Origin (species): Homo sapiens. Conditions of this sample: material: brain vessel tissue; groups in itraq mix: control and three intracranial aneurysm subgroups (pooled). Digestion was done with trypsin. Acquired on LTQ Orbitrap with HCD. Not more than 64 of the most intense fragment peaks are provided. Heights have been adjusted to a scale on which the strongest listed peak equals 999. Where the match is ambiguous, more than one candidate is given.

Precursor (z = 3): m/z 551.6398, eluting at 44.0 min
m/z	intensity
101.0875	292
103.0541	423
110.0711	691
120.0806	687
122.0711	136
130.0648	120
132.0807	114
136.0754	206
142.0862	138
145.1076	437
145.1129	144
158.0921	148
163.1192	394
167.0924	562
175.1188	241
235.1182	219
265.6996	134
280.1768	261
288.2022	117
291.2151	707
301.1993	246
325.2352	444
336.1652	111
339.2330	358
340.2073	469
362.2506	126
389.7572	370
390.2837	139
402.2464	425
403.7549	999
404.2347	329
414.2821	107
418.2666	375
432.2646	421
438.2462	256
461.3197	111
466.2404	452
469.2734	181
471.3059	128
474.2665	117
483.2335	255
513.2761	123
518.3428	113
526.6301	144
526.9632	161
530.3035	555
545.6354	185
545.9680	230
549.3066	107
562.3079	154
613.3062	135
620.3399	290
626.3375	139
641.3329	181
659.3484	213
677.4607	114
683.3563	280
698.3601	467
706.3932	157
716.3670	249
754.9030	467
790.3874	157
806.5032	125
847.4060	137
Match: (+144.10)-IK(+144.10)FEME(+57.02)QNLR, leaning, 75%; or (+144.10)-IK(+144.10)FEM(+57.02)EQNLR, doubtful, 10%
Localization is not certain.
Source protein: Keratin, type I cytoskeletal 9 (KRT9, P35527)
Residues: 241-250
Taxon: Homo sapiens
Fragment ions for the leading candidate:
- immonium F, 120.0806
- cleaved tag, 145.1076
- y1-17, 158.0921
- y1, 175.1188
- b2(2+), 265.6996
- y2, 288.2022
- b3(2+), 339.2330
- y3, 402.2464
- b4(2+), 403.7549
- b5(2+), 469.2734
- y4-17, 513.2761
- y4, 530.3035
- parent-18(3+), 545.6354
- parent-17(3+), 545.9680
- b6(2+), 562.3079
- b7(2+), 626.3375
- b3, 677.4607
- b8(2+), 683.3563
- y9(2+), 698.3601
- y5, 716.3670
- b4, 806.5032
- y6, 847.4060